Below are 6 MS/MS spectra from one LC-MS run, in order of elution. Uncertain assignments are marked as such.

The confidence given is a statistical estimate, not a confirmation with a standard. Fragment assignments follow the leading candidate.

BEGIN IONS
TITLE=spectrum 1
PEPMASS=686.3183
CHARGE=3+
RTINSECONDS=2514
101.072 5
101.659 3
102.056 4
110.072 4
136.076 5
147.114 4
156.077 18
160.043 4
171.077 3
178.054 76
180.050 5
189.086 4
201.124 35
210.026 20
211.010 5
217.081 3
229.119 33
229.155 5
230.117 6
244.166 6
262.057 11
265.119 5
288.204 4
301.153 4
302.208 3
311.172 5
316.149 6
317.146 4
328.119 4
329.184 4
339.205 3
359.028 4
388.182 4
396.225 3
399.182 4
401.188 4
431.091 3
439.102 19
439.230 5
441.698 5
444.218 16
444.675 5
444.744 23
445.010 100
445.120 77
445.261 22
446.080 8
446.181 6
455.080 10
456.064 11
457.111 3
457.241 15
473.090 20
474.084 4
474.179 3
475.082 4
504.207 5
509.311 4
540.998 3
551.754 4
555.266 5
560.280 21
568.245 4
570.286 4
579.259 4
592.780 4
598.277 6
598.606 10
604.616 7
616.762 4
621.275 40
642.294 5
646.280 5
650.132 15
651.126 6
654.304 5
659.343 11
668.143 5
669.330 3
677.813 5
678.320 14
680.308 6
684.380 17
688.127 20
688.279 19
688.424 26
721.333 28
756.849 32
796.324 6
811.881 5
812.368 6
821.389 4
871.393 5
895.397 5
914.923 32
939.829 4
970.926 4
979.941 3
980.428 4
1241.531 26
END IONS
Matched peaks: y1 = 156.077 | y5 = 504.207 | y12 = 1241.531 | y12++ = 621.275 | y13++ = 677.813 | y14++ = 721.333 | y15++ = 756.849 | y17++ = 871.393 | y18++ = 914.923 | b2 = 229.119 | b3 = 316.149 | y19-NH3++ = 970.926 | b4-H2O = 399.182 | b6-H2O = 598.277 | b16-H2O++ = 811.881 | b16-NH3++ = 812.368 | a2 = 201.124 | p-H2O+++ = 680.308 | int TQA = 301.153 | int STQ = 317.146 | int STQA = 388.182 | imm. Q = 101.072 | imm. E = 102.056 | imm. H = 110.072
Candidates, best first: {"VESTQASLPSEHSSLSSSSH": "90%"}
Mods: none | Backbone bonds with an ion: 8 of 19 | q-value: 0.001 | Cleavage: one end was not made by the enzyme

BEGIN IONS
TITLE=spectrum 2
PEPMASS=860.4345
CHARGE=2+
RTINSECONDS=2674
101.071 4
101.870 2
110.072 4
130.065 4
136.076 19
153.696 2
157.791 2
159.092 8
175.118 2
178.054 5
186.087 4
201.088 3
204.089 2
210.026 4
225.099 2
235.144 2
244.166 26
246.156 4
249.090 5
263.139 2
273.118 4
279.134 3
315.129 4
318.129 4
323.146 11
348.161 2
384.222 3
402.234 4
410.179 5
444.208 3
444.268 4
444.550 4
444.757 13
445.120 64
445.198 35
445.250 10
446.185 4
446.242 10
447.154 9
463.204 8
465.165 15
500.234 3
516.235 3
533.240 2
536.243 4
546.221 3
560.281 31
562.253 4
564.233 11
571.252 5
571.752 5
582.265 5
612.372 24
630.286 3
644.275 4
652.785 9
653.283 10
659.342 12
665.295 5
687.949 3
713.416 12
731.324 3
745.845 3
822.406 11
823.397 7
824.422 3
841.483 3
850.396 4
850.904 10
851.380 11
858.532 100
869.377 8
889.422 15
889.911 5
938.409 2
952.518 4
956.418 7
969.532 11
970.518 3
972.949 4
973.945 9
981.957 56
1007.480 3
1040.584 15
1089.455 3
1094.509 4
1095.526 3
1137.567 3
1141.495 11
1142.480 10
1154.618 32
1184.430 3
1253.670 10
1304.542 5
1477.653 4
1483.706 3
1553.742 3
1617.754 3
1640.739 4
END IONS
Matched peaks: y2 = 244.166 | y4 = 402.234 | y6 = 612.372 | y7 = 713.416 | y8 = 841.483 | y9 = 969.532 | y10 = 1040.584 | y11 = 1154.618 | y12 = 1253.670 | b3 = 318.129 | b4 = 465.165 | b5 = 564.233 | y4-H2O = 384.222 | y9-NH3 = 952.518 | b4-H2O = 447.154 | b5-CH4SO = 500.234 | b5-H2O = 546.221 | b10-NH3 = 1089.455 | b15-H2O = 1553.742 | p-NH3++ = 850.904 | int TM[+15.9949]V = 348.161 | imm. Q = 101.071
Candidates, best first: {"SETM[+15.9949]VNAQQTPLGTPK isolated at M+2": "90%"}
Mods: oxidation on M4 | Backbone bonds with an ion: 10 of 15 | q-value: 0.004 | Species: Rattus norvegicus

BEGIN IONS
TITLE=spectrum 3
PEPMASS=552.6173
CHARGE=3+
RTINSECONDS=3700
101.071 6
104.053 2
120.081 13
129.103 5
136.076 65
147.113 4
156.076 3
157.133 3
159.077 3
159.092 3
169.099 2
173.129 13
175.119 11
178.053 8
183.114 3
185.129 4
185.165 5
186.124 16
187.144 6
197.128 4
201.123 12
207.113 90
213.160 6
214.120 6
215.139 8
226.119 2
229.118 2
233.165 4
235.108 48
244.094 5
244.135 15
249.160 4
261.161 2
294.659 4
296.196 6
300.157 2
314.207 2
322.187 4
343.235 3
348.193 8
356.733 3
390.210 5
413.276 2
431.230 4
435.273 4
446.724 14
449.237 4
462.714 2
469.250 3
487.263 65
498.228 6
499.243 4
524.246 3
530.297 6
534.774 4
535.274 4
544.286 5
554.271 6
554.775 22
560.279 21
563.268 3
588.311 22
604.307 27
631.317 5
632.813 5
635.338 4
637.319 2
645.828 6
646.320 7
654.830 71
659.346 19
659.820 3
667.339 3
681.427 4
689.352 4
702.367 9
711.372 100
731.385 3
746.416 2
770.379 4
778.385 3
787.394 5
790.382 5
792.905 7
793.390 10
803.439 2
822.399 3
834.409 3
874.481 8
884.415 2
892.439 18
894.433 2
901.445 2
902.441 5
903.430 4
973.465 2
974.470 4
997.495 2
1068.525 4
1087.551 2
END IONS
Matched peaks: y1 = 175.119 | y3 = 390.210 | y4 = 487.263 | y4++ = 244.135 | y5 = 588.311 | y5++ = 294.659 | y6 = 659.346 | y8++ = 462.714 | y9++ = 498.228 | y10++ = 554.775 | y11++ = 604.307 | y12++ = 654.830 | y13++ = 711.372 | y14++ = 792.905 | b2 = 235.108 | b3 = 348.193 | b4 = 449.237 | b9 = 997.495 | b10 = 1068.525 | y4-H2O = 469.250 | y7-NH3 = 770.379 | y12-H2O++ = 645.828 | y12-NH3++ = 646.320 | y13-H2O++ = 702.367 | b4-H2O = 431.230 | b5-H2O = 530.297 | a2 = 207.113 | int LA-CO = 157.133 | int TV-CO = 173.129 | int TV-H2O = 183.114 | int LA = 185.129 | int VL-CO = 185.165 | int LT-CO = 187.144 | int LT-H2O = 197.128 | int TV = 201.123 | int VL = 213.160 | int LT = 215.139 | int LTV-H2O = 296.196 | int TPT = 300.157 | int LTV = 314.207 | imm. Q = 101.071 | imm. Y = 136.076
Candidates, best first: {"AYLTVLADQATPTNR with a sodium ion in place of a proton (+21.982 Da) (unlocalised)": "90%"}
Species: Rattus norvegicus

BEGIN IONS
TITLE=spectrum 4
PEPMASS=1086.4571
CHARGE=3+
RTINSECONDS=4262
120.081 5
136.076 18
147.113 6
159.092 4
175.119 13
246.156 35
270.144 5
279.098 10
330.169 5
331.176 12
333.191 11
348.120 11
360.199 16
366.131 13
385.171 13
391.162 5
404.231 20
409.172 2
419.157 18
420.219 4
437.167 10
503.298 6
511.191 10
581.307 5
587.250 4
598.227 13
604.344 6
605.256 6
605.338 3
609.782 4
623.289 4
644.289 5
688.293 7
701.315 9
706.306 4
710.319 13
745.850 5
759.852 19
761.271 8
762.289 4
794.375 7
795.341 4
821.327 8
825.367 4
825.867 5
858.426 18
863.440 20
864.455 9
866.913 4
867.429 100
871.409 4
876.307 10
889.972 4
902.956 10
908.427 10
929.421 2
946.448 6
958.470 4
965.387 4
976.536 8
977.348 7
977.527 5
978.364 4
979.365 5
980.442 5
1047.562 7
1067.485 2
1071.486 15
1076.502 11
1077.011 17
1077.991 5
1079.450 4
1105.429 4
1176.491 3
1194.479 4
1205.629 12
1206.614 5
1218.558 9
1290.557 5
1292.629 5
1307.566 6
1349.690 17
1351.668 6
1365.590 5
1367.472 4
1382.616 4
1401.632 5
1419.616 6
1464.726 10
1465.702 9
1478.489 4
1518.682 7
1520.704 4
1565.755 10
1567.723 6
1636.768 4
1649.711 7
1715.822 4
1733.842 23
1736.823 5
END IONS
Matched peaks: y1 = 175.119 | y2 = 246.156 | y3 = 360.199 | y4 = 511.191 | y5 = 598.227 | y7 = 876.307 | y8 = 977.348 | y9 = 1105.429 | y11 = 1367.472 | b6 = 623.289 | b8 = 795.341 | b9 = 908.427 | b10 = 1071.486 | b11 = 1218.558 | b11++ = 609.782 | b13 = 1419.616 | b13++ = 710.319 | b14 = 1518.682 | b14++ = 759.852 | b15 = 1649.711 | b15++ = 825.367 | y12-NH3 = 1478.489 | b12-H2O++ = 644.289 | b13-H2O = 1401.632 | b13-H2O++ = 701.315 | b24-NH3++ = 1365.590 | int DYS-H2O = 348.120 | int DYS = 366.131 | imm. F = 120.081 | imm. Y = 136.076 | b15++ iso1 = 825.867
Candidates, best first: {"VSQGHNGDLYFSNVMLQDM[+15.9949]QTDYSC[+47.9847]NAR": "90%"}
Mods: oxidation on M19 and trioxidation on C25 | Backbone bonds with an ion: 17 of 27 | Species: Rattus norvegicus

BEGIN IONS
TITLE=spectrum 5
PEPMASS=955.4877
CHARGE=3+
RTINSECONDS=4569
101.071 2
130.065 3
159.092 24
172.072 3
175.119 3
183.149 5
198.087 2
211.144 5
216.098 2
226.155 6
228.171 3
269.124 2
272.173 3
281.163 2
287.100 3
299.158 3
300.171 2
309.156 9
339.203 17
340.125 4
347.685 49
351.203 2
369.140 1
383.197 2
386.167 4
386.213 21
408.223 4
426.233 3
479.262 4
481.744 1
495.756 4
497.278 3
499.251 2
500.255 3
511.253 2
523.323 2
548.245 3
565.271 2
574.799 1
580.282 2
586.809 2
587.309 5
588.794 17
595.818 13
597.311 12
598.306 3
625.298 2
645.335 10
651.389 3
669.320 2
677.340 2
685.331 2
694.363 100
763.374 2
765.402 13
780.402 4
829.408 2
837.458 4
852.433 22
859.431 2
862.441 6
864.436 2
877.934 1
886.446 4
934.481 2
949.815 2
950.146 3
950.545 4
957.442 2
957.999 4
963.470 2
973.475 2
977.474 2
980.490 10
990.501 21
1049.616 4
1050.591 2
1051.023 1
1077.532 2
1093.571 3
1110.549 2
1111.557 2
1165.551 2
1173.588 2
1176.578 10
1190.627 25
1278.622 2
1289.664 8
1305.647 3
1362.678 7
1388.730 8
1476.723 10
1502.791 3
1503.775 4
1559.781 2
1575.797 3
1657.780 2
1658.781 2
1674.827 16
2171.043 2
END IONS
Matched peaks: y1 = 175.119 | y3 = 386.213 | y4 = 500.255 | y5 = 597.311 | y5++ = 299.158 | y6 = 694.363 | y6++ = 347.685 | y7 = 765.402 | y8 = 852.433 | y9 = 980.490 | y10 = 1093.571 | y11 = 1190.627 | y11++ = 595.818 | y12 = 1305.647 | y13 = 1362.678 | y14 = 1476.723 | y15 = 1575.797 | b4 = 340.125 | b6 = 565.271 | b8 = 763.374 | b9 = 862.441 | b10 = 990.501 | b10++ = 495.756 | b11 = 1176.578 | b11++ = 588.794 | b12 = 1289.664 | b12++ = 645.335 | b13 = 1388.730 | b15++ = 780.402 | b16 = 1674.827 | b17++ = 886.446 | y5-NH3 = 580.282 | y6-NH3 = 677.340 | y9-NH3 = 963.470 | y9-H2O++ = 481.744 | y11-H2O++ = 586.809 | y11-NH3++ = 587.309 | b6-NH3 = 548.245 | b10-NH3 = 973.475 | b16-NH3++ = 829.408 | b17-NH3++ = 877.934 | b21-NH3++ = 1077.532 | a3 = 198.087 | p-NH3+++ = 949.815 | int GN = 172.072 | int PL-CO = 183.149 | int PL = 211.144 | int QS = 216.098 | int PK = 226.155 | int GNP = 269.124 | int WL-CO = 272.173 | int NGD = 287.100 | int WL = 300.171 | int PPN = 309.156 | int PLQ = 339.203 | int VNGD = 386.167 | int PTVQ = 426.233 | int PKPTV = 523.323 | imm. Q = 101.071 | imm. W = 159.092 | p-NH3+++ iso1 = 950.146
Candidates, best first: {"AN[-17.0265]GNPKPTVQWLVNGDPLQSAPPNPNR": "35%", "ANGN[-17.0265]PKPTVQWLVNGDPLQSAPPNPNR": "35%"}
Too few site-determining ions to place the modification firmly.

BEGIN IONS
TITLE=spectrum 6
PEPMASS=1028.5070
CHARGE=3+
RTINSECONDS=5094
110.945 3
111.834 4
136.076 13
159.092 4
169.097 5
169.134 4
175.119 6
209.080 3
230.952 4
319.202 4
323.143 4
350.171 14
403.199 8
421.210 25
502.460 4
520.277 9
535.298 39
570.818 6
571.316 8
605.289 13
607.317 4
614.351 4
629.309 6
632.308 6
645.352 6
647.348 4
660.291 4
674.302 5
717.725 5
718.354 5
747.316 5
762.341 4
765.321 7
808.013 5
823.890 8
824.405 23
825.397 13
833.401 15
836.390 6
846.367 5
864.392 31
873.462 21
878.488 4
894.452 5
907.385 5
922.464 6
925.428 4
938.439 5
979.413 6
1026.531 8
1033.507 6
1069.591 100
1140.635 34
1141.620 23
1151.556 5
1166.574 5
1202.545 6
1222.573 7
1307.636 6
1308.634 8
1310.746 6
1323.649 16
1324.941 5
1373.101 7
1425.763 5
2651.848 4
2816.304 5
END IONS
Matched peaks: y1 = 175.119 | y5 = 645.352 | y7 = 873.462 | y9 = 1069.591 | y9++ = 535.298 | y10 = 1140.635 | y10++ = 570.818 | y12 = 1310.746 | y13 = 1425.763 | b3 = 350.171 | b4 = 421.210 | b5 = 520.277 | b6 = 607.317 | b12 = 1222.573 | y12-NH3++ = 647.348 | y17-NH3++ = 922.464 | b2-H2O = 169.097 | b4-H2O = 403.199 | imm. Y = 136.076 | y10++ iso1 = 571.316
Candidates, best first: {"SVYAVSSNQNTAYNGTDGLAPVEVEDLLR isolated at M+1": "85%"}
Mods: none | Backbone bonds with an ion: 12 of 28 | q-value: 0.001 | Species: Rattus norvegicus

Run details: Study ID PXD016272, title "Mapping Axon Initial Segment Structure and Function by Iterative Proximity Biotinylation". Sample: Rattus norvegicus. The protease here was trypsin. Ion dissociation was performed by HCD.